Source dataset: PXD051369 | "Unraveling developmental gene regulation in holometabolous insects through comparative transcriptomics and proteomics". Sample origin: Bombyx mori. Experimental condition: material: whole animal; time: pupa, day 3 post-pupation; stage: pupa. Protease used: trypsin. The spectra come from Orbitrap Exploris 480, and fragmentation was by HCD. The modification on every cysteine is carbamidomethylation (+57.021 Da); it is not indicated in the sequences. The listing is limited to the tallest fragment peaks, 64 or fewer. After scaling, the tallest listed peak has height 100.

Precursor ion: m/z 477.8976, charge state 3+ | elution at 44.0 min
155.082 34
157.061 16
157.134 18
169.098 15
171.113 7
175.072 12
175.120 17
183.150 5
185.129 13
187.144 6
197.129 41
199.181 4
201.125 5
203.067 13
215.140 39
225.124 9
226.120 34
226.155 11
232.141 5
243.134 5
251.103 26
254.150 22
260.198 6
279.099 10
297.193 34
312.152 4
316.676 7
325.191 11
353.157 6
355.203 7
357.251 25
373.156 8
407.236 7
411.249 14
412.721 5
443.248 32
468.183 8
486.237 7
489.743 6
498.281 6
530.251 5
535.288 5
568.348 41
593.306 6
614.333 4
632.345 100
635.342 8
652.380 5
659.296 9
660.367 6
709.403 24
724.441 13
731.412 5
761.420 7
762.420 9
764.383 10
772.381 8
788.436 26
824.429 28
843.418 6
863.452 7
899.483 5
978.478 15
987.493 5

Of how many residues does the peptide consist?
Residue count: 13.

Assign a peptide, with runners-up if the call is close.
- ELSDYDGGTHPLK (confidence 0.99)

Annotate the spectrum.
- 215.140: a2
- 225.124: b2-H2O
- 243.134: b2
- 260.198: y2
- 355.203: y7²⁺
- 357.251: y3
- 412.721: y8²⁺
- 652.380: y6
- 709.403: y7
- 824.429: y8
- 987.493: y9
Another precursor seems to contribute: LGATIDVEHSHVR [z=3] - b2 171.113, y1 175.120, y3 411.249, y4 498.281, y5 635.342, y6 764.383, y7 863.452, y8 978.478